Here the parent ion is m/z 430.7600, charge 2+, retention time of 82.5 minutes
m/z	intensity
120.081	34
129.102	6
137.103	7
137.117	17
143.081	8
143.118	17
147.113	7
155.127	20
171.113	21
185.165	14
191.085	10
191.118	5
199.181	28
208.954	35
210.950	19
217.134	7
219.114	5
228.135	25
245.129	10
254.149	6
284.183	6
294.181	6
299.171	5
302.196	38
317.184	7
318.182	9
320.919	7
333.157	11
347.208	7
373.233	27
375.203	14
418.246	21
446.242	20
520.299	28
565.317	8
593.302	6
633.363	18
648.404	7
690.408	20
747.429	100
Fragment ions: 155.127 [y1]; 302.196 [y2]; 373.233 [y3]; 520.299 [y4]; 690.408 [y6]; 747.429 [y7]; 171.113 [b2]; 228.135 [b3]; 137.117 [y1-H2O]; 284.183 [y2-H2O]; 143.118 [a2]; 191.118 [internal-FA-CO]; 219.114 [internal-FA]; 318.182 [internal-GIF]; 375.203 [internal-GGIF]; 120.081 [Imm-F]
Top candidate: IGGIFAFK[+8.0142], secure, 99%
Molecular formula: C37[13C]6H65N7[15N]2O9; Calculated mass: 859.5047 Da; Intensity explained: 58%; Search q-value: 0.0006; Protein: Sterol carrier protein 2 (SCP2, P22307); Protein's organism: Homo sapiens; Neutral mass: 859.505 Da; Residues the ladder does not order: none

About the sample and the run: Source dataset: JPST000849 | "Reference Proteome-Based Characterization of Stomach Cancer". Sample from Homo sapiens. Conditions of this sample: strain: SNU-1; material: cells; health: stomach cancer; fraction: fraction 7. The digestion used trypsin. Instrument = Q Exactive; fragmentation = HCD.